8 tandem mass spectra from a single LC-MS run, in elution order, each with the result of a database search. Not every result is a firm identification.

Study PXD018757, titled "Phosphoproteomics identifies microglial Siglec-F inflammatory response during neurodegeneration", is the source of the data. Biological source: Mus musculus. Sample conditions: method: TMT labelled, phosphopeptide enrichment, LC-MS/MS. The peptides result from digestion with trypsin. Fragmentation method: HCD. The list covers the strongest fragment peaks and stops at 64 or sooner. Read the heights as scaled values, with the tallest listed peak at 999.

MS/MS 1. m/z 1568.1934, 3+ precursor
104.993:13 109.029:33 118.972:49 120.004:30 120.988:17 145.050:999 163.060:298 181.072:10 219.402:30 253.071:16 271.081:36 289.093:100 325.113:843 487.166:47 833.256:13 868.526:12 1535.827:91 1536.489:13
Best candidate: not identified

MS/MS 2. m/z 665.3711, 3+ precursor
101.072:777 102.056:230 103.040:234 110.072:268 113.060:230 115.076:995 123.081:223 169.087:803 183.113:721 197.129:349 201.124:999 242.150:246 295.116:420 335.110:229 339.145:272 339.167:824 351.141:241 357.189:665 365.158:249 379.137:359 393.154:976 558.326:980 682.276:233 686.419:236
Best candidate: no reliable match

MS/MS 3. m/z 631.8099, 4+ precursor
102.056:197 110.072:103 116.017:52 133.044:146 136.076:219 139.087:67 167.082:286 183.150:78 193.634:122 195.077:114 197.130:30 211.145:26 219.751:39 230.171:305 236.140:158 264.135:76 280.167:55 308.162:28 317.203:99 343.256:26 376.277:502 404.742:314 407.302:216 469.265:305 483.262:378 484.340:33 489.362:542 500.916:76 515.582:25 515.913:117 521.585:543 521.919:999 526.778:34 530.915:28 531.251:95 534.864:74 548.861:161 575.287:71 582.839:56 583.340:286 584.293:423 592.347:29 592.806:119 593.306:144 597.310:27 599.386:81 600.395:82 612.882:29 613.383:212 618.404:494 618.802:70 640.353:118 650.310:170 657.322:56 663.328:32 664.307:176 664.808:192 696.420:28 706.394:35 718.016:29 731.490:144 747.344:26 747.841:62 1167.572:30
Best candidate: unknown

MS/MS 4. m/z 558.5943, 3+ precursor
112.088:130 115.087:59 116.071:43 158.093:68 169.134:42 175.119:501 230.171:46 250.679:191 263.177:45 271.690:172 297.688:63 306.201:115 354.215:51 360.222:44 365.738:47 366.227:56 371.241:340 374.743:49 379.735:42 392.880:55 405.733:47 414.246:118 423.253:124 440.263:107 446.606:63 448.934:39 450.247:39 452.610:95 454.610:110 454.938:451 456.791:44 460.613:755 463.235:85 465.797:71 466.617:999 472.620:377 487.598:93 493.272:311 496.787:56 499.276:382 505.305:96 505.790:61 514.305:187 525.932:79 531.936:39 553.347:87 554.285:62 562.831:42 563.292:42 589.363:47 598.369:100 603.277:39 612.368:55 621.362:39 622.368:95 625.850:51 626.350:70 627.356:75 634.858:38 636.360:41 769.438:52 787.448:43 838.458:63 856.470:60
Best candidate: no reliable match

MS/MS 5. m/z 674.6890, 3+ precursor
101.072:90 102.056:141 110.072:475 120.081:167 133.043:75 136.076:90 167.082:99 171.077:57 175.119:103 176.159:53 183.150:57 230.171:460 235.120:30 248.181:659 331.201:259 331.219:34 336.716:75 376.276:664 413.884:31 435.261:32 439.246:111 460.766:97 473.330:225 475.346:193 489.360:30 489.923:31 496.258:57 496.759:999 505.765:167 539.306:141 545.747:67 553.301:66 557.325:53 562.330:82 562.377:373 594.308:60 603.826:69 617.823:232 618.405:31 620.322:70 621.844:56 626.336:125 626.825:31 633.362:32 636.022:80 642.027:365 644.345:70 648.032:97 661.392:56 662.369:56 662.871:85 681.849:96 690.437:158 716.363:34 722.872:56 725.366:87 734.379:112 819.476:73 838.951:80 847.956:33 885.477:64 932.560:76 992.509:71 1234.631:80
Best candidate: no peptide assigned

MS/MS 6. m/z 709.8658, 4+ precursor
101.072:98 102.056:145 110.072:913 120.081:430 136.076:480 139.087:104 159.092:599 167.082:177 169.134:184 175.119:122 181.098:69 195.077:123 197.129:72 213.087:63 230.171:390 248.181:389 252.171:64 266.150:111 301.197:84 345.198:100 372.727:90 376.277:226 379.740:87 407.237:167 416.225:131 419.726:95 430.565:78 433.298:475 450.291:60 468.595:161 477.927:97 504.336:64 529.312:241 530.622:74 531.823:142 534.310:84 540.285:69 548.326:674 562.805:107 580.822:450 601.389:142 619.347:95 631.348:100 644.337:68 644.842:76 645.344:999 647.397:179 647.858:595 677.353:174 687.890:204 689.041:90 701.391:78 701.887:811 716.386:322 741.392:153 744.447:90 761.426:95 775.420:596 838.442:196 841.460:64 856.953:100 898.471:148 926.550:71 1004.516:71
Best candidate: none found

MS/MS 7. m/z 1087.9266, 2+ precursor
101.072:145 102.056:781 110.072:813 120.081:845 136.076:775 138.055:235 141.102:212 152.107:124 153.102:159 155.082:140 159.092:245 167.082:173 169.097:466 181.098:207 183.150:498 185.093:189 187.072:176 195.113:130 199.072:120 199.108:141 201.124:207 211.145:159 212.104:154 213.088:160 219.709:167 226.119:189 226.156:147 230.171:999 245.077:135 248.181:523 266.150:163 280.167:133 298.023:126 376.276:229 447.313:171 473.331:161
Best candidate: unassigned

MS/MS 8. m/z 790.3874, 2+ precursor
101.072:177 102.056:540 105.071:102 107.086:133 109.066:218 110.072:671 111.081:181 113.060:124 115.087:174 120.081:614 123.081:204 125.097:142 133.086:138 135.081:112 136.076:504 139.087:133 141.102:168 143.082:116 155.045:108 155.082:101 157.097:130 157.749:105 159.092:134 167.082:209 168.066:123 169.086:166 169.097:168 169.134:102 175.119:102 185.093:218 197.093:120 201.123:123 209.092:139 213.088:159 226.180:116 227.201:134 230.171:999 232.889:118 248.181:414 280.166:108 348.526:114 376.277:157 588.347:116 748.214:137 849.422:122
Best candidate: no confident match